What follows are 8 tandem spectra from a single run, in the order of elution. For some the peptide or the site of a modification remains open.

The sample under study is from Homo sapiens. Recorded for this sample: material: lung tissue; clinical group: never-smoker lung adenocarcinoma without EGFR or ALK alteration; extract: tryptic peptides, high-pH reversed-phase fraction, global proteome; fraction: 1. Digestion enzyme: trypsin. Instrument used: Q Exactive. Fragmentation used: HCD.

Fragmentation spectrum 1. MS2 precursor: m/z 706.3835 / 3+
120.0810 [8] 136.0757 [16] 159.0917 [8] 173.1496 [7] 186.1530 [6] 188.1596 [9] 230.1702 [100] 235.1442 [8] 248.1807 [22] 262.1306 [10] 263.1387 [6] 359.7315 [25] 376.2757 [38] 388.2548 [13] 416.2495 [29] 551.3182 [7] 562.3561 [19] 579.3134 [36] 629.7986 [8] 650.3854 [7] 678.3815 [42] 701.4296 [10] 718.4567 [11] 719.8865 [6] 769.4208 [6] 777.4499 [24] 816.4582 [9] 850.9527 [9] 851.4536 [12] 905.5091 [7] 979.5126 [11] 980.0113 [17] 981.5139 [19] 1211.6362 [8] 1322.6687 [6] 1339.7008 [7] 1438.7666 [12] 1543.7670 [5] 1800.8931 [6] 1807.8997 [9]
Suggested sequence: [TMT6plex]-WYVVQTNYDRWK[TMT6plex] with an M+1 precursor [high, 99%]
Mods: a TMT 6/10/11-plex tag on the N-terminus and a TMT 6/10/11-plex tag on K12
Formula: C95[13C]8H148N22[15N]2O24
From protein: Acid ceramidase (ASAH1, Q13510)
Peak labels:
120.0810 [8][unknown] 136.0757 [16][immonium Y] 159.0917 [8][immonium W] 173.1496 [7][unknown] 186.1530 [6][unknown] 188.1596 [9][unknown] 230.1702 [100][tag ion] 235.1442 [8][int YV-CO] 248.1807 [22][unknown] 262.1306 [10][unknown] 263.1387 [6][int YV] 359.7315 [25][y3²⁺] 376.2757 [38][y1] 388.2548 [13][a1] 416.2495 [29][b1] 551.3182 [7][a2] 562.3561 [19][y2] 579.3134 [36][b2] 629.7986 [8][unknown] 650.3854 [7][a3] 678.3815 [42][b3] 701.4296 [10][y3-NH3] 718.4567 [11][y3] 719.8865 [6][y9²⁺] 769.4208 [6][y10²⁺] 777.4499 [24][b4] 816.4582 [9][y4-NH3] 850.9527 [9][y11²⁺] 851.4536 [12][y11²⁺ 13C] 905.5091 [7][b5] 979.5126 [11][y5-NH3] 980.0113 [17][unknown] 981.5139 [19][unknown] 1211.6362 [8][y7] 1322.6687 [6][y8-NH3] 1339.7008 [7][y8] 1438.7666 [12][y9] 1543.7670 [5][unknown] 1800.8931 [6][unknown] 1807.8997 [9][unknown]

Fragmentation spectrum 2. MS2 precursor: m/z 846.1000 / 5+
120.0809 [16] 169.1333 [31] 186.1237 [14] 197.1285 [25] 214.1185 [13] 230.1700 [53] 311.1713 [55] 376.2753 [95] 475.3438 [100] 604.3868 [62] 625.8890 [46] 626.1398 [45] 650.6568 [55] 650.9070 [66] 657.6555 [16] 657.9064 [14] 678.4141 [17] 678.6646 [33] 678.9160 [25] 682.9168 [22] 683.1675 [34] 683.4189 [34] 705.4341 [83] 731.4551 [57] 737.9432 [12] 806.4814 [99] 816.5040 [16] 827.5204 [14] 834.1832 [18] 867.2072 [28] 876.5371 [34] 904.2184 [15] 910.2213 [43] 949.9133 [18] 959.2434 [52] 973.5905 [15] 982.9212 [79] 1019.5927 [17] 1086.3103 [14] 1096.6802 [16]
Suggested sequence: [TMT6plex]-IGGIGTVPVGRVETGVLK[TMT6plex]P[Oxidation]GMVVTFAPVNVTTEVK[TMT6plex] with an M+1 precursor [low, 40%] / [TMT6plex]-IGGIGTVPVGRVETGVLK[TMT6plex]PGM[Oxidation]VVTFAPVNVTTEVK[TMT6plex] with an M+1 precursor [very low, 15%] / other [low, 45%]
Positional isomers that this scan does not fully resolve.
Peak labels, taking the likeliest candidate:
120.0809 [16][immonium F] 169.1333 [31][unknown] 186.1237 [14][unknown] 197.1285 [25][unknown] 214.1185 [13][unknown] 230.1700 [53][tag ion] 311.1713 [55][int PVN] 376.2753 [95][y1] 475.3438 [100][y2] 604.3868 [62][y3] 625.8890 [46][unknown] 626.1398 [45][unknown] 650.6568 [55][unknown] 650.9070 [66][unknown] 657.6555 [16][unknown] 657.9064 [14][unknown] 678.4141 [17][unknown] 678.6646 [33][unknown] 678.9160 [25][unknown] 682.9168 [22][unknown] 683.1675 [34][unknown] 683.4189 [34][unknown] 705.4341 [83][y4] 731.4551 [57][b18³⁺] 737.9432 [12][unknown] 806.4814 [99][y5] 816.5040 [16][unknown] 827.5204 [14][b7] 834.1832 [18][unknown] 867.2072 [28][unknown] 876.5371 [34][unknown] 904.2184 [15][unknown] 910.2213 [43][unknown] 949.9133 [18][unknown] 959.2434 [52][unknown] 973.5905 [15][unknown] 982.9212 [79][unknown] 1019.5927 [17][y7] 1086.3103 [14][unknown] 1096.6802 [16][b18²⁺]

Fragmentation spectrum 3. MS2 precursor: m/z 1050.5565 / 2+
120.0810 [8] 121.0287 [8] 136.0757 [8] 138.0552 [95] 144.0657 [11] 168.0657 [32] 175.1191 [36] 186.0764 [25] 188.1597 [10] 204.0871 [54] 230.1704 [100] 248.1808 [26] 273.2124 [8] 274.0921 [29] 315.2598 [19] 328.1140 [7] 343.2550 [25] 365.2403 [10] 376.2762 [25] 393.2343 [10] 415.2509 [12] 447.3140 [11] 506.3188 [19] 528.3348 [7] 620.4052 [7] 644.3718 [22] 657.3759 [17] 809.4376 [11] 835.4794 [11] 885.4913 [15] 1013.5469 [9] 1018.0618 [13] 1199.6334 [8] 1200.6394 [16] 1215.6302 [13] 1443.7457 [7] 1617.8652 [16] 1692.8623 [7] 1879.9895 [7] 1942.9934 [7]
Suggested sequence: [TMT6plex]-ANLQ[Deamidated]IDQINTDLNLER [fairly high, 85%] / other [very low, 15%]
Mods: a TMT 6/10/11-plex tag on the N-terminus and deamidation on Q4
Formula: C86[13C]4H151N24[15N]O32
Precursor error: -3.7 ppm
From protein: Myosin-9 (MYH9, P35579)
Peak labels:
120.0810 [8][unknown] 121.0287 [8][unknown] 136.0757 [8][unknown] 138.0552 [95][unknown] 144.0657 [11][unknown] 168.0657 [32][unknown] 175.1191 [36][y1] 186.0764 [25][unknown] 188.1597 [10][unknown] 204.0871 [54][unknown] 230.1704 [100][tag ion] 248.1808 [26][unknown] 273.2124 [8][a1] 274.0921 [29][unknown] 315.2598 [19][unknown] 328.1140 [7][unknown] 343.2550 [25][unknown] 365.2403 [10][unknown] 376.2762 [25][unknown] 393.2343 [10][unknown] 415.2509 [12][b2] 447.3140 [11][unknown] 506.3188 [19][unknown] 528.3348 [7][b3] 620.4052 [7][unknown] 644.3718 [22][y5] 657.3759 [17][b4] 809.4376 [11][unknown] 835.4794 [11][unknown] 885.4913 [15][b6] 1013.5469 [9][b7] 1018.0618 [13][unknown] 1199.6334 [8][unknown] 1200.6394 [16][unknown] 1215.6302 [13][y10] 1443.7457 [7][y12] 1617.8652 [16][unknown] 1692.8623 [7][unknown] 1879.9895 [7][unknown] 1942.9934 [7][unknown]

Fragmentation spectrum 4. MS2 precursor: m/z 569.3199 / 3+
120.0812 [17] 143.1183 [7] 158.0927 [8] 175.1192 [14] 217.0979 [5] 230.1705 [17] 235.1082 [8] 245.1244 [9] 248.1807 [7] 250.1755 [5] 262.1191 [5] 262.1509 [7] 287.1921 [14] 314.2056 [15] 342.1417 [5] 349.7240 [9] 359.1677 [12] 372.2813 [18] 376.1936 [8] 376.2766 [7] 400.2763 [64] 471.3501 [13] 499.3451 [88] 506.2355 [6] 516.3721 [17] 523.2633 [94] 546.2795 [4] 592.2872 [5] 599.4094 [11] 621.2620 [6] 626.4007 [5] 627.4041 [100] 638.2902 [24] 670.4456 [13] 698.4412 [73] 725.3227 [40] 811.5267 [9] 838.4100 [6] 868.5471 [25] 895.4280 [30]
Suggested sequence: [TMT6plex]-GLVQALGLSN[Deamidated]FNSR [high, 99%]
Mods: a TMT 6/10/11-plex tag on the N-terminus and deamidation on N10
Formula: C72[13C]4H125N20[15N]O23
Precursor error: +1.0 ppm
From protein: Aldo-keto reductase family 1 member A1 (AKR1A1, P14550)
Peak labels:
120.0812 [17][immonium F] 143.1183 [7][unknown] 158.0927 [8][y1-NH3] 175.1192 [14][y1] 217.0979 [5][unknown] 230.1705 [17][tag ion] 235.1082 [8][unknown] 245.1244 [9][y2-NH3] 248.1807 [7][unknown] 250.1755 [5][unknown] 262.1191 [5][int FN] 262.1509 [7][y2] 287.1921 [14][b1] 314.2056 [15][unknown] 342.1417 [5][unknown] 349.7240 [9][unknown] 359.1677 [12][y3-NH3] 372.2813 [18][a2] 376.1936 [8][y3] 376.2766 [7][unknown] 400.2763 [64][b2] 471.3501 [13][a3] 499.3451 [88][b3] 506.2355 [6][y4-NH3] 516.3721 [17][unknown] 523.2633 [94][y4] 546.2795 [4][unknown] 592.2872 [5][unknown] 599.4094 [11][a4] 621.2620 [6][y5-NH3] 626.4007 [5][unknown] 627.4041 [100][b4] 638.2902 [24][y5] 670.4456 [13][a5] 698.4412 [73][b5] 725.3227 [40][y6] 811.5267 [9][b6] 838.4100 [6][y7] 868.5471 [25][b7] 895.4280 [30][y8]

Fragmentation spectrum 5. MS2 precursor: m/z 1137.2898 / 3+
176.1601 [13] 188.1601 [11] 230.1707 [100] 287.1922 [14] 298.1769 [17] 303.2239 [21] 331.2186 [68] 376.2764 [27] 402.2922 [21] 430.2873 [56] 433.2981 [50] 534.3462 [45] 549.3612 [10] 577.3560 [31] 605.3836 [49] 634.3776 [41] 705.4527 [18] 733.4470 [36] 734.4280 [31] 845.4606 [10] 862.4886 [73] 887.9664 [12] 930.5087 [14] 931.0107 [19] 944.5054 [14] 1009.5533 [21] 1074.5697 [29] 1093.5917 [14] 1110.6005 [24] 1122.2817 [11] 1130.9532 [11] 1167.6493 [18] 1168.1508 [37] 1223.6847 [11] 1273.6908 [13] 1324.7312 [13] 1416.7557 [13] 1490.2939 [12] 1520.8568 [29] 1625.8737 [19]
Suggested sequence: [TMT6plex]-TVFGVEPDLTREGGSIPVTLTFQEATGK[TMT6plex] with an M+2 precursor [high, 99%]
Mods: a TMT 6/10/11-plex tag on the N-terminus and a TMT 6/10/11-plex tag on K28
Formula: C147[13C]8H249N35[15N]2O48
From protein: Cytosolic non-specific dipeptidase (CNDP2, Q96KP4)
Peak labels:
176.1601 [13][unknown] 188.1601 [11][unknown] 230.1707 [100][tag ion] 287.1922 [14][unknown] 298.1769 [17][int SIP] 303.2239 [21][a1] 331.2186 [68][b1] 376.2764 [27][y1] 402.2922 [21][a2] 430.2873 [56][b2] 433.2981 [50][y2] 534.3462 [45][y3] 549.3612 [10][a3] 577.3560 [31][b3] 605.3836 [49][y4] 634.3776 [41][b4] 705.4527 [18][a5] 733.4470 [36][b5] 734.4280 [31][y5] 845.4606 [10][y6-NH3] 862.4886 [73][b6] 887.9664 [12][b15²⁺] 930.5087 [14][unknown] 931.0107 [19][unknown] 944.5054 [14][b16²⁺] 1009.5533 [21][y7] 1074.5697 [29][b8] 1093.5917 [14][unknown] 1110.6005 [24][y8] 1122.2817 [11][unknown] 1130.9532 [11][precursor-NH3³⁺] 1167.6493 [18][y20²⁺] 1168.1508 [37][y20²⁺ 13C] 1223.6847 [11][y9] 1273.6908 [13][b22²⁺] 1324.7312 [13][y10] 1416.7557 [13][unknown] 1490.2939 [12][unknown] 1520.8568 [29][y12] 1625.8737 [19][unknown]

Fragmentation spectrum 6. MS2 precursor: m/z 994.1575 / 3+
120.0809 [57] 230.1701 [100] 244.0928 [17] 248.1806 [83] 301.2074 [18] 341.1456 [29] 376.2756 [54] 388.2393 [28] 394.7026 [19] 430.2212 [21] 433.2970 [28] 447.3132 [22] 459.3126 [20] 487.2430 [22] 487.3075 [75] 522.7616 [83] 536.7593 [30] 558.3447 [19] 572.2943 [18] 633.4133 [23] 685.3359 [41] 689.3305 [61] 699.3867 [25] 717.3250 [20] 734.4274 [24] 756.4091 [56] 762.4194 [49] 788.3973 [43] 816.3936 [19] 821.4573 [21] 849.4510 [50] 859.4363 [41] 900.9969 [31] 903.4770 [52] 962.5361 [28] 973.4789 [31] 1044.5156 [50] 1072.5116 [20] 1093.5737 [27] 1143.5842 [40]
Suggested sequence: [TMT6plex]-AEGSDVANAVLDGADC[Carbamidomethyl]IMLSGET[Formyl]AK[TMT6plex] [medium, 75%] / [TMT6plex]-AEGSDVANAVLDGADC[Carbamidomethyl]IMLS[Formyl]GETAK[TMT6plex] [very low, 10%]
Positional isomers that this scan does not fully resolve.
From protein: Pyruvate kinase PKM (PKM, P14618)
Peak labels, taking the likeliest candidate:
120.0809 [57][unknown] 230.1701 [100][tag ion] 244.0928 [17][int DGA] 248.1806 [83][unknown] 301.2074 [18][b1] 341.1456 [29][unknown] 376.2756 [54][y1] 388.2393 [28][unknown] 394.7026 [19][unknown] 430.2212 [21][unknown] 433.2970 [28][unknown] 447.3132 [22][y2] 459.3126 [20][unknown] 487.2430 [22][unknown] 487.3075 [75][unknown] 522.7616 [83][unknown] 536.7593 [30][unknown] 558.3447 [19][y3-H2O] 572.2943 [18][unknown] 633.4133 [23][unknown] 685.3359 [41][unknown] 689.3305 [61][b5] 699.3867 [25][unknown] 717.3250 [20][unknown] 734.4274 [24][unknown] 756.4091 [56][unknown] 762.4194 [49][y5] 788.3973 [43][b6] 816.3936 [19][unknown] 821.4573 [21][unknown] 849.4510 [50][y6] 859.4363 [41][b7] 900.9969 [31][unknown] 903.4770 [52][unknown] 962.5361 [28][y7] 973.4789 [31][b8] 1044.5156 [50][b9] 1072.5116 [20][unknown] 1093.5737 [27][y8] 1143.5842 [40][b10]

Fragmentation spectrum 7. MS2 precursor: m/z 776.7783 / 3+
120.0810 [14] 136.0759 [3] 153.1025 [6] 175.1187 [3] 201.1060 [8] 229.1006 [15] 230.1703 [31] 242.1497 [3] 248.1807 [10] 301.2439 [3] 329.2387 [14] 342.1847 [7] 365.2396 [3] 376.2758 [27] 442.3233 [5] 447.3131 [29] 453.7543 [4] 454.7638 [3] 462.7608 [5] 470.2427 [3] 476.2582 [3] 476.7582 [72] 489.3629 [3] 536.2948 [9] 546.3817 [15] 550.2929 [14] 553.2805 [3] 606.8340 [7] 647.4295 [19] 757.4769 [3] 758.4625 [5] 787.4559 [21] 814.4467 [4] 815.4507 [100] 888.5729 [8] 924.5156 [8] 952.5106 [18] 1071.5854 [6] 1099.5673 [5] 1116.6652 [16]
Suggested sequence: [TMT6plex]-VLD[Dehydrated]FEHFLPMLQTVAK[TMT6plex] [medium, 70%] / [TMT6plex]-VLDFE[Dehydrated]HFLPMLQTVAK[TMT6plex] [very low, 20%]
Positional isomers that this scan does not fully resolve.
From protein: Myosin light polypeptide 6 (MYL6, P60660)
Peak labels, taking the likeliest candidate:
120.0810 [14][immonium F] 136.0759 [3][unknown] 153.1025 [6][unknown] 175.1187 [3][unknown] 201.1060 [8][int PM-CO] 229.1006 [15][int PM] 230.1703 [31][tag ion] 242.1497 [3][int LQ] 248.1807 [10][unknown] 301.2439 [3][a1] 329.2387 [14][b1] 342.1847 [7][int LPM] 365.2396 [3][unknown] 376.2758 [27][y1] 442.3233 [5][b2] 447.3131 [29][y2] 453.7543 [4][unknown] 454.7638 [3][unknown] 462.7608 [5][unknown] 470.2427 [3][int PMLQ] 476.2582 [3][unknown] 476.7582 [72][b6²⁺] 489.3629 [3][unknown] 536.2948 [9][unknown] 546.3817 [15][y3] 550.2929 [14][b7²⁺] 553.2805 [3][unknown] 606.8340 [7][b8²⁺] 647.4295 [19][y4] 757.4769 [3][y5-H2O] 758.4625 [5][y5-NH3] 787.4559 [21][a5] 814.4467 [4][unknown] 815.4507 [100][b5] 888.5729 [8][y6] 924.5156 [8][a6] 952.5106 [18][b6] 1071.5854 [6][unknown] 1099.5673 [5][unknown] 1116.6652 [16][y8]

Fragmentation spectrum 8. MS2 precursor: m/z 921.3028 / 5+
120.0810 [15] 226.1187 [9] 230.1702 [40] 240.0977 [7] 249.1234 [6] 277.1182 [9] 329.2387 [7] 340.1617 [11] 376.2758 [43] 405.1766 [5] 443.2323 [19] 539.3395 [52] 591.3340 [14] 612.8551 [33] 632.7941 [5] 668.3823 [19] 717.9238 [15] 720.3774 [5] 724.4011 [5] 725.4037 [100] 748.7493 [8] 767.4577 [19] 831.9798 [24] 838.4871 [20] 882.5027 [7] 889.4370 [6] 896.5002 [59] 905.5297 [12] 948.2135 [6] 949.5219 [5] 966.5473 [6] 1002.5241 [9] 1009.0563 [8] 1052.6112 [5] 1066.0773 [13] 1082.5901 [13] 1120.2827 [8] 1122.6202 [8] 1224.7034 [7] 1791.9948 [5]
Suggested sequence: [TMT6plex]-VFDEFK[TMT6plex]PLVEEPQNLIK[TMT6plex]QNC[Carbamidomethyl]ELFEQLGEYK[TMT6plex] with an M+2 precursor [fairly high, 90%] / [TMT6plex]-VFDEFK[TMT6plex]PLVEEPQNLIK[TMT6plex]QN[Deamidated]C[Carbamidomethyl]ELFEQLGEYK[TMT6plex] with an M+1 precursor [very low, 5%]
A deamidated peptide is hard to tell from a heavier isotope of the unmodified one.
Mods: a TMT 6/10/11-plex tag on the N-terminus, a TMT 6/10/11-plex tag on K6, a TMT 6/10/11-plex tag on K17, carbamidomethylation on C20 and a TMT 6/10/11-plex tag on K30
Formula: C200[13C]16H335N43[15N]4O60S
From protein: Albumin (ALB, P02768)
Peak labels, taking the likeliest candidate:
120.0810 [15][immonium F] 226.1187 [9][int PQ] 230.1702 [40][tag ion] 240.0977 [7][unknown] 249.1234 [6][int EF-CO] 277.1182 [9][int EF] 329.2387 [7][b1] 340.1617 [11][int PQN] 376.2758 [43][y1] 405.1766 [5][int FEQ] 443.2323 [19][unknown] 539.3395 [52][y2] 591.3340 [14][b3] 612.8551 [33][b6²⁺] 632.7941 [5][unknown] 668.3823 [19][y3] 717.9238 [15][b8²⁺] 720.3774 [5][b4] 724.4011 [5][unknown] 725.4037 [100][y4] 748.7493 [8][unknown] 767.4577 [19][b9²⁺] 831.9798 [24][b10²⁺] 838.4871 [20][y5] 882.5027 [7][unknown] 889.4370 [6][unknown] 896.5002 [59][b11²⁺] 905.5297 [12][b17³⁺] 948.2135 [6][b18³⁺] 949.5219 [5][y6-NH3] 966.5473 [6][y6] 1002.5241 [9][unknown] 1009.0563 [8][b13²⁺] 1052.6112 [5][unknown] 1066.0773 [13][b14²⁺] 1082.5901 [13][b21³⁺] 1120.2827 [8][b22³⁺] 1122.6202 [8][b15²⁺] 1224.7034 [7][b6] 1791.9948 [5][b11]